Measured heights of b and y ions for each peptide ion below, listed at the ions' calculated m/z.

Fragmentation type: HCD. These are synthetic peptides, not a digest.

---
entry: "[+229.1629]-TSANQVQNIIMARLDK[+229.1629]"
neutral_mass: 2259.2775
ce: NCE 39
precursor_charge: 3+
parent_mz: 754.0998
mz_array: [376.2757, 731.3885, 331.2179, 830.4570, 603.3300, 418.2499, 489.2870, 491.3027, 943.0118, 1072.5585, 715.9212, 829.4847, 886.5062, 958.5155, 962.5654, 965.5407, 1075.6495, 538.3284, 765.4554, 922.0247, 481.7864, 594.8704, 828.9563, 1185.6425, 1302.7765, 1430.8351, 760.4879]
intensity_array: [100, 35, 24, 24, 20, 19, 18, 16, 9, 9, 8, 7, 7, 6, 6, 6, 6, 4, 4, 4, 3, 3, 3, 3, 3, 3, 2]
ion: ["y1", "b5", "b1", "b6", "b4", "b2", "b3", "y2", "b15++", "b8", "y10++", "y12++", "y13++", "b7", "y6", "y15++", "y7", "y7++", "y11++", "y14++", "y6++", "y8++", "b13++", "b9", "y9", "y10", "y4"]

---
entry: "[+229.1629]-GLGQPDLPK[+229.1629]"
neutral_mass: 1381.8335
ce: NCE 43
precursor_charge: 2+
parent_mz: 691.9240
mz_array: [473.3285, 287.1917, 585.3558, 797.4355, 376.2757, 457.2972, 400.2757, 586.4125, 910.5195, 701.4395]
intensity_array: [100, 46, 44, 39, 38, 36, 28, 21, 5, 2]
ion: ["y2", "b1", "b4", "b6", "y1", "b3", "b2", "y3", "b7", "y4"]

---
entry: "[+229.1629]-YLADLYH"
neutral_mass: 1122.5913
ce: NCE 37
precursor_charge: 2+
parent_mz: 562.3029
mz_array: [156.0768, 692.3817, 805.4657, 319.1401, 393.2336, 506.3176, 577.3547, 968.5291, 432.2242]
intensity_array: [100, 86, 24, 12, 12, 10, 7, 5, 2]
ion: ["y1", "b4", "b5", "y2", "b1", "b2", "b3", "b6", "y3"]

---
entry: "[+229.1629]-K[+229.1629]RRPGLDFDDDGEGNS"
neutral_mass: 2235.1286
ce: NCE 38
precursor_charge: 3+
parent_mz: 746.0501
mz_array: [641.4114, 772.4591, 829.9726, 887.4860, 915.9968, 980.5181, 1009.0288, 450.3188, 106.0499, 294.2177, 587.4281, 220.0928, 527.3559, 583.8979, 714.9456, 372.2682]
intensity_array: [100, 51, 43, 31, 20, 20, 20, 15, 13, 13, 13, 11, 7, 7, 7, 6]
ion: ["b7++", "b9++", "b10++", "b11++", "b12++", "b13++", "b14++", "b3++", "y1", "b1++", "b1", "y2", "b5++", "b6++", "b8++", "b2++"]

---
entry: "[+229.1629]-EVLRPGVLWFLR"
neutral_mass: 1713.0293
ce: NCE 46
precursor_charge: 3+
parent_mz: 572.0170
mz_array: [175.1190, 458.2812, 359.2128, 987.5775, 547.3502, 571.3653, 621.3508, 734.4348, 890.5247, 490.8082, 640.3898, 435.2714, 1093.6931, 288.2030, 364.2368, 441.2740, 678.4191, 833.5032, 713.9241, 980.6090, 1355.8311, 494.2924, 628.8849, 727.4664, 881.5406, 1279.7725, 417.2552]
intensity_array: [100, 80, 74, 65, 35, 33, 31, 28, 22, 21, 19, 16, 11, 10, 9, 8, 8, 7, 6, 4, 3, 2, 2, 2, 2, 2, 1]
ion: ["y1", "b2", "b1", "y8", "b8++", "b3", "y4", "y5", "y7", "b7++", "b9++", "y3", "b8", "y2", "b4++", "b6++", "y11++", "y6", "b10++", "b7", "y11", "y8++", "y10++", "b4", "b6", "b9", "y6++"]

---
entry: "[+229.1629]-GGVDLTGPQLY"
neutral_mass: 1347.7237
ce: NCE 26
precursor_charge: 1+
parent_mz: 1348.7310
mz_array: [1167.6571, 772.4402, 558.3085, 829.4617, 671.3926, 1054.5730, 443.2816, 520.2766, 926.5145, 678.3457, 577.2980, 791.4298, 1062.5466, 287.1917, 344.2131, 906.4567]
intensity_array: [100, 93, 81, 65, 46, 46, 11, 6, 5, 4, 3, 3, 3, 2, 2, 2]
ion: ["b10", "b6", "b4", "b7", "b5", "b9", "b3", "y4", "b8", "y6", "y5", "y7", "y10", "b1", "b2", "y8"]

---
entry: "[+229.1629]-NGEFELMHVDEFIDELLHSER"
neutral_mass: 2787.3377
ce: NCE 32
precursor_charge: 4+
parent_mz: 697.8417
mz_array: [528.2525, 765.8585, 839.3926, 641.3365, 953.4482, 1050.5127, 806.3882, 919.4723, 1017.9694, 391.1936, 594.2895, 998.4902, 264.6299, 701.3372, 754.4206, 751.8597, 580.2847, 530.2772, 643.8237, 883.4632, 175.1190, 321.1719, 677.3456, 869.9234, 895.9347, 1111.5742, 801.3939, 377.7140, 442.2352, 1074.5115, 1502.7122, 499.7487, 629.8250, 304.1616, 1258.6426, 556.2908, 623.9648, 694.3463, 935.4436, 1187.5717, 344.2131, 1131.0535, 1387.6852, 1601.7805, 401.2346, 1286.6400, 991.9857]
intensity_array: [100, 94, 73, 67, 62, 59, 57, 52, 52, 45, 44, 44, 43, 37, 24, 23, 22, 21, 21, 20, 19, 16, 16, 16, 16, 13, 11, 9, 9, 9, 8, 7, 7, 6, 6, 4, 4, 4, 4, 4, 3, 3, 3, 3, 2, 2, 1]
ion: ["y4", "b11++", "b12++", "y5", "b14++", "b7", "b5", "b6", "b15++", "y3", "b8++", "y8", "y4++", "b10++", "y6", "y12++", "y14+++", "b3", "b9++", "y7", "y1", "y5++", "b4", "y14++", "b13++", "y9", "y13++", "y6++", "y7++", "b16++", "y12", "y8++", "y10++", "y2", "y10", "y9++", "y15+++", "y11++", "y15++", "b8", "b1", "b17++", "y11", "y13", "b2", "b9", "y16++"]

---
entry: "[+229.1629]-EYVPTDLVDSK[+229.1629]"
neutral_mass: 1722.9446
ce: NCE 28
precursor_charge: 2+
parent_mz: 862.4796
mz_array: [621.3445, 1103.6146, 463.3078, 522.2761, 790.4872, 934.4719, 1261.6514, 359.2128, 578.3347, 1365.7463, 1202.6830, 376.2757, 552.3109, 1146.6244, 1047.5560, 677.4031, 905.5141, 819.4450, 1006.5618]
intensity_array: [100, 80, 64, 36, 27, 27, 27, 22, 14, 11, 9, 7, 7, 6, 5, 4, 4, 3, 3]
ion: ["b3", "y8", "y2", "b2", "y5", "b6", "b9", "b1", "y3", "y10", "y9", "y1", "y8++", "b8", "b7", "y4", "y6", "b5", "y7"]

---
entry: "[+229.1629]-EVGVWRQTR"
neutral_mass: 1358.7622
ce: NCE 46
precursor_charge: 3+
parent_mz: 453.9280
mz_array: [515.3027, 359.2128, 175.1190, 458.2812, 404.2252, 614.3711, 276.1666, 501.2856, 746.4056, 451.7514, 800.4504, 845.4741, 423.2407, 478.7794, 373.7065, 902.4955]
intensity_array: [100, 85, 60, 46, 22, 14, 10, 9, 6, 3, 3, 3, 2, 2, 1, 1]
ion: ["b3", "b1", "y1", "b2", "y3", "b4", "y2", "y8++", "y5", "y7++", "b5", "y6", "y6++", "b6++", "y5++", "y7"]

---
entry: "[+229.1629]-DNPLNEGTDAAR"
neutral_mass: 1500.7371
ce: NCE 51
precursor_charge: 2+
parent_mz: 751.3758
mz_array: [459.2401, 175.1190, 345.1971, 317.1932, 556.2928, 246.1561, 590.2892, 669.3769, 783.4199, 432.2201, 719.3318, 833.3748, 533.2678, 912.4624, 1043.5116]
intensity_array: [100, 95, 84, 61, 23, 10, 9, 9, 6, 4, 2, 2, 1, 1, 1]
ion: ["b2", "y1", "b1", "y3", "b3", "y2", "y6", "b4", "b5", "y4", "y7", "y8", "y5", "b6", "y10"]

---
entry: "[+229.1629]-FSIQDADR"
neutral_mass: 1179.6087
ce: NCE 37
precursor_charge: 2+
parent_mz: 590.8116
mz_array: [175.1190, 361.1830, 820.4402, 464.2707, 577.3547, 1006.5043, 377.2386, 804.3846, 705.4133, 891.4774, 476.2100, 604.2686, 717.3526, 290.1459]
intensity_array: [100, 77, 50, 32, 27, 23, 21, 19, 14, 6, 5, 5, 5, 4]
ion: ["y1", "y3", "b5", "b2", "b3", "b7", "b1", "y7", "b4", "b6", "y4", "y5", "y6", "y2"]

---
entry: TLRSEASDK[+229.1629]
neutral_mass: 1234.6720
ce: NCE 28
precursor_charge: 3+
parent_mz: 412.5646
mz_array: [376.2757, 491.3027, 578.3347, 658.3519, 587.3148, 511.2774, 289.6710, 567.8195, 294.1610, 329.6796, 745.3839, 246.1550, 373.1956, 215.1390, 458.2722, 649.3718, 371.2401]
intensity_array: [100, 100, 61, 55, 51, 43, 18, 15, 14, 12, 10, 8, 8, 6, 6, 6, 5]
ion: ["y1", "y2", "y3", "b6", "b5", "y7++", "y3++", "y8++", "b5++", "b6++", "b7", "y2++", "b7++", "b2", "b4", "y4", "b3"]